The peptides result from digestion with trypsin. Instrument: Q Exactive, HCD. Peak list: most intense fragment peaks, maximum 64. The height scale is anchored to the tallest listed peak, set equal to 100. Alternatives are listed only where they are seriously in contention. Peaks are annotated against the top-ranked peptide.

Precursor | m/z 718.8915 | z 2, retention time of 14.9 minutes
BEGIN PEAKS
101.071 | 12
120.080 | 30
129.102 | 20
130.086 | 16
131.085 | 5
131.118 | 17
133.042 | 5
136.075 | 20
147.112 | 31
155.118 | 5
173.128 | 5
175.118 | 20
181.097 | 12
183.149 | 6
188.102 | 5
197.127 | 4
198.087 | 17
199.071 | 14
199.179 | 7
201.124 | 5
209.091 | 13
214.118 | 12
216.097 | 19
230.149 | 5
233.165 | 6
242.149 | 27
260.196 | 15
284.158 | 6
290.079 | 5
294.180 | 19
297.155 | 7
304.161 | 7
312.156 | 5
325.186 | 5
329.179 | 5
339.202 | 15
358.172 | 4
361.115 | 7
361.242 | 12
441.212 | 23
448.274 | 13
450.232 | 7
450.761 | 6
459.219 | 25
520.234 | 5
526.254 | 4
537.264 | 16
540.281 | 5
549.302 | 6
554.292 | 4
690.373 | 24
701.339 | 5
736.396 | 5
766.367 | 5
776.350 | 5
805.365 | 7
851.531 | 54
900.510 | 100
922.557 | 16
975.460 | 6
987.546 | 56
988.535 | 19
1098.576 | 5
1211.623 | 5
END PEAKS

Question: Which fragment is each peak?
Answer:
y(1) +K: 147.112
y(2) +I: 260.196
y(3) +T: 361.242
y(4) +S: 448.274
y(6) +NQ: 690.373
y(8) +PI: 900.510
y(8)++: 450.761
y(9) +S: 987.546
b(2) +[Gln->pyro-Glu]-QP: 209.091
b(4) +IQ: 450.232
b(5) +S: 537.264
y(1)-H2O: 129.102
y(1)-NH3: 130.086
y(10)-NH3: 1098.576
y(10)-H2O++: 549.302
b(3)-H2O: 304.161
b(5)-NH3: 520.234
a(2): 181.097
a(3): 294.180
internal QS-CO: 188.102
internal QS-H2O: 198.087
internal QS: 216.097
internal IQ: 242.149
internal PIN: 325.186
internal IQS: 329.179
internal PIQ: 339.202
Imm-Q: 101.071

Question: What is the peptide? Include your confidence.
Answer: [Gln->pyro-Glu]-QPIQSPINQSTIK
How sure: 99%

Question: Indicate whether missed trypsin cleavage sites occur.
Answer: No missed sites.

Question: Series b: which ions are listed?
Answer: b2, b4 and b5.

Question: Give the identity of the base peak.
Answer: The signal at m/z 900.510 is annotated y(8): the last 8 residues (PINQSTIK), charge 1+.

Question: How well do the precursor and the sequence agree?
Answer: The calculated value is m/z 718.8908, and the resulting error is +0.9 ppm.